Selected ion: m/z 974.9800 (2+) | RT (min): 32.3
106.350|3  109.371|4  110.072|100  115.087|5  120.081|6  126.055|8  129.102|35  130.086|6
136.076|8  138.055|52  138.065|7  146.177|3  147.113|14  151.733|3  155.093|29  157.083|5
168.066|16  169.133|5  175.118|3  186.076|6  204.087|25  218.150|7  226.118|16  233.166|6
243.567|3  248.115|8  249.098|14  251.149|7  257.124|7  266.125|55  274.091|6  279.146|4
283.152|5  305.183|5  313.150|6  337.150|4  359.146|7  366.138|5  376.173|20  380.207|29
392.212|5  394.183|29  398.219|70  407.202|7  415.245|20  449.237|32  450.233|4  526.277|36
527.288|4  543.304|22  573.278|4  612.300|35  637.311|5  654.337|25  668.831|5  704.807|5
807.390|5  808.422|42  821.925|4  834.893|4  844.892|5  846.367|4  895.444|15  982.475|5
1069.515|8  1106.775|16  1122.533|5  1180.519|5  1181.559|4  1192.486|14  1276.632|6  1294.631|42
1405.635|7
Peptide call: FIHQQPQSSSPVYGSSAK as its M+1 isotope
Reliability: high
Other contenders: -
Modifications: none; Formula: C86H130N24O28; Share of listed intensity explained: 63%; Bond coverage: 13 of 17; Source protein: Paxillin (PXN, P49023)
Identified fragments: 110.072 (Imm-H) | 120.081 (Imm-F) | 129.102 (y1-H2O) | 130.086 (y1-NH3) | 136.076 (Imm-Y) | 147.113 (y1) | 218.150 (y2) | 226.118 (int(QP)) | 233.166 (a2) | 251.149 (int(IH)) | 257.124 (int(QQ)) | 266.125 (int(HQ)) | 305.183 (y3) | 313.150 (int(PQS)) | 380.207 (b3-H2O) | 392.212 (y4) | 394.183 (int(HQQ)) | 398.219 (b3) | 449.237 (y5) | 526.277 (b4) | 612.300 (y6) | 637.311 (b5-NH3) | 654.337 (b5) | 668.831 (b12(2+)) | 808.422 (y8) | 895.444 (y9) | 982.475 (y10) | 1069.515 (y11) | 1122.533 (b10-H2O) | 1276.632 (y13-H2O) | 1294.631 (y13)

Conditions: The analysed material came from Homo sapiens. Sample conditions: material: peripheral blood mononuclear cells; treatment: untreated control; extract: cytoplasmic proteins; method: LC-MS/MS, Q Exactive. Protease for the digest: trypsin. The data were collected using HCD fragmentation.